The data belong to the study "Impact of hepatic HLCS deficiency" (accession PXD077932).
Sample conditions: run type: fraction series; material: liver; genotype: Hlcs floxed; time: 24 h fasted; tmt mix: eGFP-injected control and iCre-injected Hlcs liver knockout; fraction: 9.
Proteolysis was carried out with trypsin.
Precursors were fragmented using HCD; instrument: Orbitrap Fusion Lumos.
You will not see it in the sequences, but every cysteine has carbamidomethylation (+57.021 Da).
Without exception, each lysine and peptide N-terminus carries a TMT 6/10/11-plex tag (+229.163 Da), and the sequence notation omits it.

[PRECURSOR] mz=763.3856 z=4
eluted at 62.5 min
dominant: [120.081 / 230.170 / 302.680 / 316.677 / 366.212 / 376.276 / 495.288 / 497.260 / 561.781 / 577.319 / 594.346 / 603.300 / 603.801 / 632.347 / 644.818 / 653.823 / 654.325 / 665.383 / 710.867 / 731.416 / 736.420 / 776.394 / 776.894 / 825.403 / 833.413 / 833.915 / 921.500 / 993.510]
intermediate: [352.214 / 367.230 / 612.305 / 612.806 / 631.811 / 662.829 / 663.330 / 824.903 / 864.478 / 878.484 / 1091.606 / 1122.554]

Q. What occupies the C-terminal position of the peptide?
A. Lysine [K].

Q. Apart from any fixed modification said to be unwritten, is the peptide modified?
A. Yes, it has oxidation on M14 and dioxidation on W21.

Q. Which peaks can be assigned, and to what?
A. y1+ +K at 376.28, y2+ +W(diox) at 594.35, y3+ +A at 665.38, y4+ +A at 736.42, y5+ +Q at 864.48, y6+ +G at 921.50, y8+ +GL at 1091.61, b1+ +H at 367.23, b2+ +Q at 495.29, b3+ +H at 632.35, b3++ at 316.68, b4+ +V at 731.42, b4++ at 366.21, b5+ +F at 878.48, b6+ +D at 993.51, b6++ at 497.26, b7+ +E at 1122.55, b7++ at 561.78, b8++ +T at 612.31, b9++ +T at 662.83, b11++ +LN at 776.39, b12++ +N at 833.41, y2-NH3+ at 577.32, b8-H2O++ at 603.30, b9-H2O++ at 653.82, b12-NH3++ at 824.90, Imm-F at 120.08, whole tag at 230.17, b8-H2O++ 13C at 603.80, b8++ 13C at 612.81, b9-H2O++ 13C at 654.33, b9++ 13C at 663.33, b11++ 13C at 776.89, b12-NH3++ 13C at 825.40, b12++ 13C at 833.92

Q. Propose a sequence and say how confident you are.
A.
1. HQHVFDETTLNNFM(ox)GLGQAAW(diox)K (very likely)

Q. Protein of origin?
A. Fumarylacetoacetase (Fah, P35505), residues 58 to 79.